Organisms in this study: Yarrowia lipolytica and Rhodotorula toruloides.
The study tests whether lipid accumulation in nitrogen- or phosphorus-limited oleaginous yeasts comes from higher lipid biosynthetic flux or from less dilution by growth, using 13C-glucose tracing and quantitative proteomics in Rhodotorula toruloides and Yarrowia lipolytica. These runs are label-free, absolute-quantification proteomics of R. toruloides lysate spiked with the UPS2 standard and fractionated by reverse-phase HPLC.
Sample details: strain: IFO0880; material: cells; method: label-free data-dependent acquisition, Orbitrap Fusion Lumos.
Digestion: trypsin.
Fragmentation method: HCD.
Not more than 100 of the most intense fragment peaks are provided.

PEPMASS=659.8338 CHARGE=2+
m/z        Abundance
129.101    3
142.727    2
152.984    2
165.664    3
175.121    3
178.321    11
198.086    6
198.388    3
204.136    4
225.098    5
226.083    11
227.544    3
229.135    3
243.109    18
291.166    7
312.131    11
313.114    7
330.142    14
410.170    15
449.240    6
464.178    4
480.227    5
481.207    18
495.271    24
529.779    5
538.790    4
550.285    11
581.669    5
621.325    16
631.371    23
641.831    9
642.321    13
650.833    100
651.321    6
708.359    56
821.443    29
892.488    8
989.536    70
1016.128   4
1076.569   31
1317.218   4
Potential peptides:
1) QNSPALSATSASGK | firm
Mods: none | Elemental formula: C53H91N17O22 | Error: +0.4 ppm | Cleavages seen: 10 of 13 | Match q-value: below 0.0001 | Precursor neutral mass: 1317.653 Da
Ions assigned: 204.136 = y2, 225.098 = b2-H2O, 226.083 = b2-NH3, 243.109 = b2, 291.166 = y3, 312.131 = b3-H2O, 313.114 = b3-NH3, 330.142 = b3, 410.170 = b4-NH3, 449.240 = y5, 480.227 = b5-H2O, 481.207 = b5-NH3, 495.271 = y11++, 529.779 = y12-H2O++, 538.790 = y12++, 550.285 = y6, 621.325 = y7, 650.833 = precursor-H2O++, 651.321 = precursor-NH3++, 708.359 = y8, 821.443 = y9, 892.488 = y10, 989.536 = y11, 1076.569 = y12